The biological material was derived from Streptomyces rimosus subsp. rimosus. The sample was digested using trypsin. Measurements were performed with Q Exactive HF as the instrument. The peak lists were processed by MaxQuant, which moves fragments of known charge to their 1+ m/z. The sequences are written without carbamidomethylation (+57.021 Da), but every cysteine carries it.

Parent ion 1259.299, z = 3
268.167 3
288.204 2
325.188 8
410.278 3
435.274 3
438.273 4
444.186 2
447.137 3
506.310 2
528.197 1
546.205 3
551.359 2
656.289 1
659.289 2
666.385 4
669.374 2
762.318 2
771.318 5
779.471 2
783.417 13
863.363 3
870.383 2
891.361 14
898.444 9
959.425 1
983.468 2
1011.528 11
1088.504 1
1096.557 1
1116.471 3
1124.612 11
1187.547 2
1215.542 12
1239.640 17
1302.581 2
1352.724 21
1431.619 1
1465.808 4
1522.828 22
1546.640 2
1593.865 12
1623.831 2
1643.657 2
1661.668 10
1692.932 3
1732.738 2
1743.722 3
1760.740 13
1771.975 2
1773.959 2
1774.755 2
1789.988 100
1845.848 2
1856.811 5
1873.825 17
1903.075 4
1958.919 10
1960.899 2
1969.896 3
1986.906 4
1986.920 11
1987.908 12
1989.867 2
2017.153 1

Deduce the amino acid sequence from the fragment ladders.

The precursor has m/z 1259.299 and charge 3+, which gives a neutral mass of 3774.875 Da.

y series, read from the C-terminus, starting from water plus a proton (19.018):
y2 288.204: +269.186 = possibly L/I + R
y3 435.274: +147.070 = F
y4 506.310: +71.036 = A
y5 669.374: +163.064 = Y
y6 783.417: +114.043 = N
y7 898.444: +115.027 = D
y8 1011.528: +113.084 = L/I
y9 1124.612: +113.084 = L/I
y10 1239.640: +115.028 = D
y11 1352.724: +113.084 = L/I
y12 1465.808: +113.084 = L/I
y13 1522.828: +57.020 = G
y14 1593.865: +71.037 = A
y15 1692.932: +99.067 = V
y16 1789.988: +97.056 = P
y17 1903.075: +113.087 = L/I
Subtracting the last y ion from MH+: 1872.81 = an open gap

b ions: N-terminus first, starting mass one proton (1.007):
b? 444.186: +443.179 = an open gap
b? 762.318: +318.132 = an open gap
b? 891.361: +129.043 = E
b? 1116.471: +225.110 = possibly P + Q
b? 1215.542: +99.071 = V
b? 1302.581: +87.039 = S
b? 1431.619: +129.038 = E
b? 1546.640: +115.021 = D
b? 1661.668: +115.028 = D
b? 1760.740: +99.072 = V
b? 1873.825: +113.085 = L/I
b? 1986.906: +113.081 = L/I

So far the sequence reads [443.179][318.132]E[225.110]VSEDDVLLPVAGLLDLLDNYAF[269.186], with masses in place of the unread parts. Mass does not tell L from I, so L stands for either.

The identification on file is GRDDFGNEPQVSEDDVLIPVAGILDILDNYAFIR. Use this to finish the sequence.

Gap 443.179 -> GRDD (443.176)
Gap 318.132 -> FGN (318.133)
Gap 225.110 -> PQ (225.111)
Gap 269.186 -> IR (269.185)
Calculated mass 3774.874 Da; observed 3774.875 Da.

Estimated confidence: very high, 99%
Interpreted peaks:
288.204  y2
435.274  y3
506.310  y4
669.374  y5
783.417  y6
898.444  y7
1011.528  y8
1124.612  y9
1239.640  y10
1352.724  y11
1465.808  y12
1522.828  y13
1593.865  y14
1692.932  y15
1789.988  y16
1903.075  y17
444.186  b4
762.318  b7
891.361  b8
1116.471  b10
1215.542  b11
1302.581  b12
1431.619  b13
1546.640  b14
1661.668  b15
1760.740  b16
1873.825  b17
1986.906  b18
1771.975  y16-H2O
1643.657  b15-H2O
1743.722  b16-NH3
1856.811  b17-NH3
1969.896  b18-NH3
863.363  a8
1187.547  a11
1732.738  a16
1958.919  a18
268.167  internal PVA
325.188  internal PQV
438.273  internal PVAGI
447.137  internal SEDD
551.359  internal PVAGIL
656.289  internal PQVSED